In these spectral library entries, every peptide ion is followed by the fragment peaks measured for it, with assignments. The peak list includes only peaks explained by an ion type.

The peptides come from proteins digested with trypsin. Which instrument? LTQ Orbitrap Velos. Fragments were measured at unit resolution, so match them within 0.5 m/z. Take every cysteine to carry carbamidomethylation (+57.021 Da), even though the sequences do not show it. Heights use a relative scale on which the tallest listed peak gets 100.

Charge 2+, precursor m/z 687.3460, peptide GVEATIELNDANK
440.19:24 b5-H2O
447.23:19 y4
458.22:18 b5
543.32:10 a6 or y5-H2O
553.28:55 b6-H2O
554.31:19 b6-H2O iso1
561.20:59 y5
562.20:12 y5 iso1
571.32:36 b6
572.34:14 b6 iso1
609.43:24 y11^2
674.35:54 y6
675.37:23 y6 iso1
678.46:100 precursor-H2O^2
700.40:17 b7
786.37:16 y7-NH3
795.45:17 b8-H2O
803.37:91 y7
804.34:27 y7 iso1
813.43:34 b8
814.45:11 b8 iso1
916.46:43 y8
917.40:16 y8 iso1
927.45:12 b9
1017.48:34 y9
1018.48:15 y9 iso1
1088.54:13 y10
1113.45:13 b11
Estimated confidence: confident, 99%